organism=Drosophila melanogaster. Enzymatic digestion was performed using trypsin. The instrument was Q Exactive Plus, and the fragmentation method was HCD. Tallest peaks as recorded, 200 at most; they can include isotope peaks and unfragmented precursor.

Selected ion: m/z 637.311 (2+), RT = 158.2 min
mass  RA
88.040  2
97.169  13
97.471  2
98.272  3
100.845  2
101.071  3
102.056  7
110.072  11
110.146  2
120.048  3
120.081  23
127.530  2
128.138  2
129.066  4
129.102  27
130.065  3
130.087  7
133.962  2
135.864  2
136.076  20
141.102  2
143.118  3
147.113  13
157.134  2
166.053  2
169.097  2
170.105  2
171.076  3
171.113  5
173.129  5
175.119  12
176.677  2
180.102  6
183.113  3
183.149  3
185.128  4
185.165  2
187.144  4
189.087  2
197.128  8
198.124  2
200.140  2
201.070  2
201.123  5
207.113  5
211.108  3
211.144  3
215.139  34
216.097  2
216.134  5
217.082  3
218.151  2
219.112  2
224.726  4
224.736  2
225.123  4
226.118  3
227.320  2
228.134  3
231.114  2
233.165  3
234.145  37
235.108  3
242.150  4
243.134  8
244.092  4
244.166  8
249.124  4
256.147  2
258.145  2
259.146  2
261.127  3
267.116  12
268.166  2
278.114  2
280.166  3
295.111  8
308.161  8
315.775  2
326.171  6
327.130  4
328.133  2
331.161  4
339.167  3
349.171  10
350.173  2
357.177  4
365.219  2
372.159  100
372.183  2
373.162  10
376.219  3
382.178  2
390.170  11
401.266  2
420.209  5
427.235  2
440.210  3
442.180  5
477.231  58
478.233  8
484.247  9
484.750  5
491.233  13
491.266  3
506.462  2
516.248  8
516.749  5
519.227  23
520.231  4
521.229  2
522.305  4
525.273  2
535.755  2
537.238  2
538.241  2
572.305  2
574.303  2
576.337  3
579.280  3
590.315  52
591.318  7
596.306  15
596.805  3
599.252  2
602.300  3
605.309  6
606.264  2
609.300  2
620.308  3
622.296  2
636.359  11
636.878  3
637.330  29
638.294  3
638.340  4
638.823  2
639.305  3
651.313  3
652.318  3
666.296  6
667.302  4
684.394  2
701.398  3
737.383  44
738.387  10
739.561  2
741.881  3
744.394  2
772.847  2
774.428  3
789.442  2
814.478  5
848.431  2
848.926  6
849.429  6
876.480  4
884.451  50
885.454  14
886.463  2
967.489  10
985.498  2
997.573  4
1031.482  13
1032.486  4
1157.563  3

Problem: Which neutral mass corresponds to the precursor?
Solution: 1272.607 Da, calculated as (m/z − 1.00728) × 2.

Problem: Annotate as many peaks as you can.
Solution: 147.11 (y1); 234.15 (y2); 349.17 (y3); 420.21 (y4); 477.23 (y5); 590.32 (y6); 737.38 (y7); 884.45 (y8); 1031.48 (y9); 516.25 (y9^2); 243.13 (b2); 390.17 (b3); 537.24 (b4); 129.10 (y1-H2O); 130.09 (y1-NH3); 216.13 (y2-H2O); 331.16 (y3-H2O); 572.31 (y6-H2O); 967.49 (y9-CH4SO); 484.25 (y9-CH4SO^2); 225.12 (b2-H2O); 326.17 (b3-CH4SO); 372.16 (b3-H2O); 519.23 (b4-H2O); 620.31 (b5-CH4SO); 666.30 (b5-H2O); 102.06 (a1); 215.14 (a2); 605.31 (parent-CH4SO^2); 101.07 (internal-GA-CO); 129.07 (internal-GA); 143.12 (internal-LG-CO); 171.11 (internal-LG); 242.15 (internal-LGA); 244.09 (internal-GAD); 261.13 (internal-LM(+15.99)); 267.12 (internal-M(+15.99)F-CO); 295.11 (internal-M(+15.99)F); 357.18 (internal-LGAD); 442.18 (internal-M(+15.99)FF); 88.04 (Imm-D); 120.08 (Imm-F); 350.17 (y3 iso1); 373.16 (b3-H2O iso1); 478.23 (y5 iso1); 484.75 (y9-CH4SO^2 iso1); 516.75 (y9^2 iso1); 520.23 (b4-H2O iso1); 591.32 (y6 iso1); 667.30 (b5-H2O iso1); 738.39 (y7 iso1); 885.45 (y8 iso1); 886.46 (y8 iso2); 1032.49 (y9 iso1)

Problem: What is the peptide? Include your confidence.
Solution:
1. ELM(+15.99)FFLGADSK: 99%